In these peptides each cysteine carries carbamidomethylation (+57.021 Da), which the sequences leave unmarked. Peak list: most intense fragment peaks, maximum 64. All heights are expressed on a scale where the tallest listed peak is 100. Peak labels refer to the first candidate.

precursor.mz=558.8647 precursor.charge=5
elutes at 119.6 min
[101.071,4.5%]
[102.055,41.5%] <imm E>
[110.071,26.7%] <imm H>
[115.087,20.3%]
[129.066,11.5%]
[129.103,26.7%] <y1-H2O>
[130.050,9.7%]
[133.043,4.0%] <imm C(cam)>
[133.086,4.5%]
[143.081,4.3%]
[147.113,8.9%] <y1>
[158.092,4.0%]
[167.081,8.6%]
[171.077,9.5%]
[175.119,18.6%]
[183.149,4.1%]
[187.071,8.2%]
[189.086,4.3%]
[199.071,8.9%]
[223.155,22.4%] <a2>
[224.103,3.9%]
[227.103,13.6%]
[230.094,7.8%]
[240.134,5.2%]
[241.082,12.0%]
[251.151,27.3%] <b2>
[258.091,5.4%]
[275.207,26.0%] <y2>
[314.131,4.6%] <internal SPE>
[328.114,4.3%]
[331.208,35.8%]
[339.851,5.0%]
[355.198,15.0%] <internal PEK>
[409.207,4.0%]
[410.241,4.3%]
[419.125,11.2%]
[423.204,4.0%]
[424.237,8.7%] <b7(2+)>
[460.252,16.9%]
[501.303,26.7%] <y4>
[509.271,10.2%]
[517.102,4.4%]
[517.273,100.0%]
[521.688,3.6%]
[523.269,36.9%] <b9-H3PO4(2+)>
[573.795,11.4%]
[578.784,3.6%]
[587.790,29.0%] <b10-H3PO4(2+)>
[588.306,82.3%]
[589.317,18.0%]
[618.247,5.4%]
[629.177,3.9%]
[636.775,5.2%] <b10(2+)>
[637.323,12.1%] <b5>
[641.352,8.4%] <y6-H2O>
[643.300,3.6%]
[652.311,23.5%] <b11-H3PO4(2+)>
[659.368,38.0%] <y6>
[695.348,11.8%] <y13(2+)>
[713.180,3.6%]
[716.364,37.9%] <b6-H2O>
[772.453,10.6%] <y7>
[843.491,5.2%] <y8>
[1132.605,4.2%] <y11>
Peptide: HIKEEPLS[Phospho]EEEPCTSTAIASPEKK
ID confidence: secure
Next best: none in contention
Error: +1.5 ppm
Matched intensity: 48%
Backbone bonds with an ion: 12 of 23
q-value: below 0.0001
From protein: Nucleolar protein 58 (NOP58, Q9Y2X3)
Organism: Homo sapiens
Neutral mass: 2789.287 Da

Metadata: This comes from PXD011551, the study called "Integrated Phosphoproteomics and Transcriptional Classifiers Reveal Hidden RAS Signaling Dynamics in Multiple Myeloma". Species of origin: Homo sapiens. Phosphoproteomics of human multiple myeloma cell lines to study RAS-related signaling. Here two lines, MM.1S and AMO-1, are profiled in three biological replicates each, label-free. Conditions of this sample: health: multiple myeloma; strain: AMO-1; extract: phosphopeptide enrichment (Fe3+-IMAC). Digestion protease: trypsin. Acquisition: HCD on Q Exactive Plus.